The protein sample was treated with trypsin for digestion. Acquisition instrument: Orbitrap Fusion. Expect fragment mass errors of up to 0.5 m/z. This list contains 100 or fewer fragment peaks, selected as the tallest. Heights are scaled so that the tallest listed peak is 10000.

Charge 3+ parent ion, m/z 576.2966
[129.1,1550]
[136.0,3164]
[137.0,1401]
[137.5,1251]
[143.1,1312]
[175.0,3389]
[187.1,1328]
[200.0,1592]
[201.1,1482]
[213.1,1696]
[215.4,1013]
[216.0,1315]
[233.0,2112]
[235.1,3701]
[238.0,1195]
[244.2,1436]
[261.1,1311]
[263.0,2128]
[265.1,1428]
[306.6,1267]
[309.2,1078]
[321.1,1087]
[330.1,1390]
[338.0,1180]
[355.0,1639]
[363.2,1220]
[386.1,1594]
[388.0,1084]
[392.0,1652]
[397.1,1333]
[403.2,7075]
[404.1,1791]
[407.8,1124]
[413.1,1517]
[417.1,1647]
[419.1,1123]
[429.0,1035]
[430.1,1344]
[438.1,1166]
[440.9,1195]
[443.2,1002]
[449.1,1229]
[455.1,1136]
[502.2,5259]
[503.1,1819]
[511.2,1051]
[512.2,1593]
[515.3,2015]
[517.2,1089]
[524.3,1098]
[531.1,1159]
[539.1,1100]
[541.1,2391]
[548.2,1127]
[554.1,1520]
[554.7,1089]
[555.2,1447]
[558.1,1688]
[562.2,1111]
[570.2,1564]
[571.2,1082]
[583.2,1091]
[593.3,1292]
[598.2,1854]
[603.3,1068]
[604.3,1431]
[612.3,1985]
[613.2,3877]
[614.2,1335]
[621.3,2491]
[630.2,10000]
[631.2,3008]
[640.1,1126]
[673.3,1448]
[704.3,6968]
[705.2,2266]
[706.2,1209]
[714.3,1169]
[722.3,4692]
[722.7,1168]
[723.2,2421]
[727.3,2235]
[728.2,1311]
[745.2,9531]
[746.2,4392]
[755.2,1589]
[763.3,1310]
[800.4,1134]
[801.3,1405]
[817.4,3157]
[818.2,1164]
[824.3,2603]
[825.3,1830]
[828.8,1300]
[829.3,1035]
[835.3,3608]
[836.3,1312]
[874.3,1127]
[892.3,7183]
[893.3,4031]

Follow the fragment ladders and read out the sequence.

Precursor neutral mass is 1725.868 Da (m/z 576.2966, charge state 3+).

We read the y series from the C-terminus, starting from water plus a proton (19.018):
y1 175.0: +156.0 = R
y3 403.2: +228.2 = possibly D + L/I, or E + V, or M + P, or N + N (order not shown)
y4 502.2: +99.0 = V
y5 630.2: +128.0 = K/Q
y6 745.2: +115.0 = D
y7 892.3: +147.1 = F
Mass difference, last y ion to MH+: 834.6 = a gap of unknown composition

b ladder as read from the N-terminus, with a proton (1.007) as the base:
b2 216.0: +215.0 = possibly K/Q + S, or N + T (order not shown)
b? 621.3: +405.3 = a gap of unknown composition
b? 722.3: +101.0 = T
b? 835.3: +113.0 = L/I

The steps fix (215.0 Da)(405.3 Da)TLFD(K/Q)V(228.2 Da)R, where a mass stands for residues that they leave open. L = Leu or Ile.

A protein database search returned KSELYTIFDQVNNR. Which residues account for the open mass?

215.0: KS, 215.127 by calculation
405.3: ELY, 405.190 by calculation
228.2: NN, 228.086 by calculation
Peptide mass: 1725.869 Da (calculated).

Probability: 99%
Ion assignments: Y immonium at 136.0, y1 at 175.0, b2 at 216.0, y3-NH3 at 386.1, y3 at 403.2, y3 M+1 at 404.1, y4 at 502.2, b5-H2O at 603.3, y5-H2O at 612.3, b10²⁺ at 613.2, b5 at 621.3, y5 at 630.2, y5 M+1 at 631.2, b6-H2O at 704.3, b6 at 722.3, y6 at 745.2, y6 M+1 at 746.2, b7 at 835.3, b7 M+1 at 836.3, y7 at 892.3, y7 M+1 at 893.3